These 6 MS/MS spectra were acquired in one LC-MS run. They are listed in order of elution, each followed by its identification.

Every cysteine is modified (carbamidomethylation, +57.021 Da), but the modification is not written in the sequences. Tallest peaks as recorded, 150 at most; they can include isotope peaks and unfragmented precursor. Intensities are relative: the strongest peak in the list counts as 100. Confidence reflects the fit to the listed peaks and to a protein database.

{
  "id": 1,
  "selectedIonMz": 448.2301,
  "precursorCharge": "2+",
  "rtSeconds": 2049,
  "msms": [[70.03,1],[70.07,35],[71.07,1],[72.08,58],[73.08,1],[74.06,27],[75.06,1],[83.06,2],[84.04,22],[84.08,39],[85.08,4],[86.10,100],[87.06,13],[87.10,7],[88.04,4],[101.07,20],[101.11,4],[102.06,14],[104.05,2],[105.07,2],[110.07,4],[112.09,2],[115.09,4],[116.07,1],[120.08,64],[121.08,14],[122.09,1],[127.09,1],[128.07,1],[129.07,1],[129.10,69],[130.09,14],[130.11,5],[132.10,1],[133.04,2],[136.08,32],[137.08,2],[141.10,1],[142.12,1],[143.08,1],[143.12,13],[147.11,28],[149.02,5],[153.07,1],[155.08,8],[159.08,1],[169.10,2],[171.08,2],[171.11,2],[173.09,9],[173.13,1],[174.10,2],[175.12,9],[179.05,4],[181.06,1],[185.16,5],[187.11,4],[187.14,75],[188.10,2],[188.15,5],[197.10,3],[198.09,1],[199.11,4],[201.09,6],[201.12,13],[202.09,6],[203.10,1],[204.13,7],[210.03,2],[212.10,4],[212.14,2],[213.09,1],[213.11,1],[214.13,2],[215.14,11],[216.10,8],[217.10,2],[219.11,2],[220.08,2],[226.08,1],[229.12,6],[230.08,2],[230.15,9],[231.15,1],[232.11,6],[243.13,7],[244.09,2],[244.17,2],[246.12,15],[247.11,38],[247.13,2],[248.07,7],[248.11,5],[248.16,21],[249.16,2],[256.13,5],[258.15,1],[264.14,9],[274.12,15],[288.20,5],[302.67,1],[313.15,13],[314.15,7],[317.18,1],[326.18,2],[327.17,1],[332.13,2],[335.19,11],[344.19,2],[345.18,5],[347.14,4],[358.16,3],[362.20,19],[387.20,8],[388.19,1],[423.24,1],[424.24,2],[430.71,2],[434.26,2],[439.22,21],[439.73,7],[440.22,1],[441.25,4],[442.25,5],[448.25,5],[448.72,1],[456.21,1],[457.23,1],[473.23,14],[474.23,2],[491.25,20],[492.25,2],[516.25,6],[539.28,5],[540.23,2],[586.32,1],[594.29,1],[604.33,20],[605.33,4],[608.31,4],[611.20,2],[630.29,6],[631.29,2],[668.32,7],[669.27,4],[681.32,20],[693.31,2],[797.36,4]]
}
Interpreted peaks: imm V 72.08, imm V isotope 73.08, a1 74.06, imm K-NH3 84.08, imm K-NH3 isotope 85.08, imm L/I 86.10, imm L/I isotope 87.10, imm K 101.11, y1-H2O 129.10, y1-NH3 130.09, y1-H2O isotope 130.11, imm C(cam) 133.04, y1 147.11, a2 187.14, a2 isotope 188.15, b2 215.14, y2-H2O 230.15, y2-H2O isotope 231.15, y2 248.16, y2 isotope 249.16, y3-H2O 317.18, y3 335.19, SCV internal 347.14, y4 434.26, p-H2O++ 439.22, p-H2O++ isotope 439.73, y5 594.29, b6-H2O 630.29, b6-H2O isotope 631.29, y6 681.32
First choice: TLSCVSTK
Est. probability: 0.99
Next best: none
Taxon: Danio rerio

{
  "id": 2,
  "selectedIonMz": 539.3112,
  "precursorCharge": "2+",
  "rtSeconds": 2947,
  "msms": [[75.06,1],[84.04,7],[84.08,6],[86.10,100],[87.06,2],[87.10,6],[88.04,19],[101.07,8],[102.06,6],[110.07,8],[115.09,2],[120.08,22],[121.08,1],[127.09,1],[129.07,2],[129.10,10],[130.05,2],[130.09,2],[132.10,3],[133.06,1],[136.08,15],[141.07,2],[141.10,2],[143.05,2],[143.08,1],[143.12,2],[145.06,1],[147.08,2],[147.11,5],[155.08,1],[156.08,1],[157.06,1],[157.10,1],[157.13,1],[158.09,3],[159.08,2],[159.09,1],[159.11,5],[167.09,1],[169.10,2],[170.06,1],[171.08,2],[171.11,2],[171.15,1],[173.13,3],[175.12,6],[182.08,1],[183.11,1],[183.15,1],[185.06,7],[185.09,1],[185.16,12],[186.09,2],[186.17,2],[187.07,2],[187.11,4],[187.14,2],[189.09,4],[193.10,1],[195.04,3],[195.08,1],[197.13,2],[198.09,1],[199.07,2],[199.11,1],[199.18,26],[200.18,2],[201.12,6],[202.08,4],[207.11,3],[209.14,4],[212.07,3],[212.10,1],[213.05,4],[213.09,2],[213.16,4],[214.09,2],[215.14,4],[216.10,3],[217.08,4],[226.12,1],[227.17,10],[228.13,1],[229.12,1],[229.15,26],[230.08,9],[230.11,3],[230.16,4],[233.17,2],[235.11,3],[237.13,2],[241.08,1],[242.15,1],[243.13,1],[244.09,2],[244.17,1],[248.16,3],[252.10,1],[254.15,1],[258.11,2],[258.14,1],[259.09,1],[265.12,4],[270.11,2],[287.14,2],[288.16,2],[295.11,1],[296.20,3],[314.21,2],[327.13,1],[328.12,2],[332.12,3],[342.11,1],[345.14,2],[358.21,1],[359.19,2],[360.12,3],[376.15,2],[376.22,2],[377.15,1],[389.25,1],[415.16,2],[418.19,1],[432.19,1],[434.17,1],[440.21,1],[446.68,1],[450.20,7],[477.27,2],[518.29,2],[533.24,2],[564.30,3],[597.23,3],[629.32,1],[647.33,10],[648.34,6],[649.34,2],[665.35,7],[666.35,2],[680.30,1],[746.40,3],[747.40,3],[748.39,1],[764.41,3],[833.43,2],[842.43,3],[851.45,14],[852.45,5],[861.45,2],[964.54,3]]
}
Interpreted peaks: imm Q-NH3 84.04, imm K-NH3 84.08, imm L/I 86.10, imm L/I isotope 87.10, imm Q 101.07, y1-H2O 129.10, y1-NH3 130.09, y1 147.11, a2 199.18, a2 isotope 200.18, b2 227.17, y2 248.16, SVT internal 288.16, b3-H2O 296.20, b3 314.21, y3-H2O 358.21, y3-NH3 359.19, y3 376.22, TSTQ internal 418.19, y4 477.27, y5 564.30, y6-H2O 647.33, y6-H2O isotope 648.34, y6-H2O 2nd isotope 649.34, y6 665.35, y6 isotope 666.35, y7-H2O 746.40, y7-H2O isotope 747.40, y7 764.41, y8-H2O 833.43, y8 851.45, y8 isotope 852.45, y9 964.54
First choice: ILSVTSTQTK
Est. probability: 0.99
Next best: none
Taxon: Danio rerio

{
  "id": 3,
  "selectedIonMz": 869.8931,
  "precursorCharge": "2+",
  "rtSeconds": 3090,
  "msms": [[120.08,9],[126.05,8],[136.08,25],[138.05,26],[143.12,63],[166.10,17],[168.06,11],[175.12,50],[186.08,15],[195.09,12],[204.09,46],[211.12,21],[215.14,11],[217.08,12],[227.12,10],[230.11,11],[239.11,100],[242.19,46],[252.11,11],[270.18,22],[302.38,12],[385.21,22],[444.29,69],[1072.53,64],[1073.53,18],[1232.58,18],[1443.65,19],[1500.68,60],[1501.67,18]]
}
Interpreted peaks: y1 175.12, a2 211.12, b2 239.11, GLV internal 270.18, DGLV internal 385.21, y4 444.29, y10 1072.53, y10 isotope 1073.53, y11 1232.58, y13 1443.65, y14 1500.68, y14 isotope 1501.67
First choice: HTGPNCPETEGDGLVR
Est. probability: 0.90
Next best: none
Taxon: Danio rerio

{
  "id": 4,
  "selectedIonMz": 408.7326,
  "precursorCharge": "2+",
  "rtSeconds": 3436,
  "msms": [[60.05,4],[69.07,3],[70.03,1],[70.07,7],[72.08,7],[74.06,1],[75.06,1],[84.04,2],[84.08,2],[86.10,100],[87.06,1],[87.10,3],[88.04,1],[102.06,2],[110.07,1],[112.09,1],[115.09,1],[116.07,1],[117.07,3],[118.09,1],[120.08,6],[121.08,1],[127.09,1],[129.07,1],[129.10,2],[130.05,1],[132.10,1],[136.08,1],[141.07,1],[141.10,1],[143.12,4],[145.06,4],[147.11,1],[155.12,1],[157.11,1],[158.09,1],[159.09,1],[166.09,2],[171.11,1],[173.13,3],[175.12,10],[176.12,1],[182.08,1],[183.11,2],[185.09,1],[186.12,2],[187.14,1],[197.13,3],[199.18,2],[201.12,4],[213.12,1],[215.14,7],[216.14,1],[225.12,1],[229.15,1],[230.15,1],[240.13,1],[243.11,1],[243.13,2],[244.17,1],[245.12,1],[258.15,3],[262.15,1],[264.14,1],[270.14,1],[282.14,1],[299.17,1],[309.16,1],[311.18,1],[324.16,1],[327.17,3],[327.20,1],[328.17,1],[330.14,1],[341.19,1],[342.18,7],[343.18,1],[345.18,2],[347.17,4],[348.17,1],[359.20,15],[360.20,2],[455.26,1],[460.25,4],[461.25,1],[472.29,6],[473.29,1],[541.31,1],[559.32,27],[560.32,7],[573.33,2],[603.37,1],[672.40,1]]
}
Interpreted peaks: a1 60.05, imm P 70.07, imm L/I 86.10, imm L/I isotope 87.10, imm R-NH3 112.09, a2 117.07, GI-CO internal 143.12, b2 145.06, y1-H2O 157.11, y1-NH3 158.09, GI internal 171.11, IS-CO internal 173.13, y1 175.12, y1 isotope 176.12, IS-H2O internal 183.11, PS internal 185.09, IS internal 201.12, a3 230.15, b3-H2O 240.13, y2-NH3 245.12, b3 258.15, y2 262.15, b4-H2O 327.17, b4-H2O isotope 328.17, y3-H2O 341.19, y3-NH3 342.18, y3-NH3 isotope 343.18, b4 345.18, y3 359.20, y3 isotope 360.20, y4-NH3 455.26, y4 472.29, y4 isotope 473.29, y5-H2O 541.31, y5 559.32, y5 isotope 560.32, y6 672.40
First choice: SGISLPSR
Est. probability: 0.99
Next best: none
Taxon: Danio rerio

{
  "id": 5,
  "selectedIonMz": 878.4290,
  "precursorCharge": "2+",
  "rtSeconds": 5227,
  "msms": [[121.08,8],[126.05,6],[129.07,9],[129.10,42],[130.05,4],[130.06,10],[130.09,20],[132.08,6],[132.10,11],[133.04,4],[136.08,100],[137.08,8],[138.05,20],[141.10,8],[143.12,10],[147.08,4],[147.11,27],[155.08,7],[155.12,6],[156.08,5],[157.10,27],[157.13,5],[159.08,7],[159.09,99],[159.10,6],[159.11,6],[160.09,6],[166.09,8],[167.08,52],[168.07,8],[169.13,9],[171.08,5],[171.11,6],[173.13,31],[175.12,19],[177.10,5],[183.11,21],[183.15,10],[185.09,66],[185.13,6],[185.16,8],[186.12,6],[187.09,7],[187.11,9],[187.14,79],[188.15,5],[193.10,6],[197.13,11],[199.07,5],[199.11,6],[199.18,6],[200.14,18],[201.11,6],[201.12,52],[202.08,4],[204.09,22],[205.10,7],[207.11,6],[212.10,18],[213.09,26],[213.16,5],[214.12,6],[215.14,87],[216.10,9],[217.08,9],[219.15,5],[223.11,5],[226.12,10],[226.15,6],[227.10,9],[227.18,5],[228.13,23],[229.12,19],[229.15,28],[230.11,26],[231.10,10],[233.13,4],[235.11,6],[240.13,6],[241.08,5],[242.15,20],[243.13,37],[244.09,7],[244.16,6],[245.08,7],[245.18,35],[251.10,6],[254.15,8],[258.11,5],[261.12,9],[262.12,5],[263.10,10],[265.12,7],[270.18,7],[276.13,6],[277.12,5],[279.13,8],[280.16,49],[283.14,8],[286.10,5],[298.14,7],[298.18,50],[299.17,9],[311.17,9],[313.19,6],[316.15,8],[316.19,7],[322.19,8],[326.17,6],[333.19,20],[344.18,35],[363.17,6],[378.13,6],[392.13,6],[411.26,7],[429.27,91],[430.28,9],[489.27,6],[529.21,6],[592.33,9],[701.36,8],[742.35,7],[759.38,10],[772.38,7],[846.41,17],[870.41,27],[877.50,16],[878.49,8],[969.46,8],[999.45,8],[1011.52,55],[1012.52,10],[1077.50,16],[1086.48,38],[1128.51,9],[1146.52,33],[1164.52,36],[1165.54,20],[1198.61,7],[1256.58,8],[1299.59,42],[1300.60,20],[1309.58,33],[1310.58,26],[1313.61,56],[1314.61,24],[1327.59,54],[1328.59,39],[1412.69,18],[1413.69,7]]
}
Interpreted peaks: imm Y 136.08, imm Y isotope 137.08, y1 175.12, a2 187.14, a2 isotope 188.15, b2-H2O 197.13, VGG internal 214.12, b2 215.14, GGL internal 228.13, EGA internal 258.11, a3 316.19, y2 322.19, b3-H2O 326.17, b3 344.18, y5 742.35, y7 870.41, y8 999.45, y9 1086.48, y11 1256.58, y12 1313.61, y12 isotope 1314.61, y13 1412.69, y13 isotope 1413.69
First choice: TLEVGGLSEGAQYEFR
Est. probability: 0.99
Next best: none
Taxon: Danio rerio

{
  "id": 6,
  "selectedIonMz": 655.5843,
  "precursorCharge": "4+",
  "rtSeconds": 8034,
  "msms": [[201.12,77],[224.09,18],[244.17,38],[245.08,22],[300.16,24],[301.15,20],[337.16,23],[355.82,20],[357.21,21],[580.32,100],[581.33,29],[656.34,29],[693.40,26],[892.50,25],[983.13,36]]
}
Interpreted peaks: b2 201.12, y2 244.17, ED internal 245.08, GLE internal 300.16, GAAH internal 337.16, b4 357.21, y6 580.32, b6-H2O 581.33, y7 693.40, y9 892.50
First choice: LSVGLEDEEDIIADLDQALGAAHPK
Est. probability: 0.90
Next best: none
Taxon: Danio rerio

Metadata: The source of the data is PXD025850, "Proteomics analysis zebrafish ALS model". Sample from Danio rerio. Larvae lysed, TCA/acetone precipitation, urea, DTT reduction, iodoacetamide alkylation, trypsin digestion, C18 ZipTip cleanup; Easy-nLC II nanoLC on C18 column coupled to Q Exactive, data-dependent top17, 140 min gradient. Recorded for this sample: material: whole larvae; time: 6 days post fertilization. The enzyme used for digestion was trypsin. Run on Q Exactive.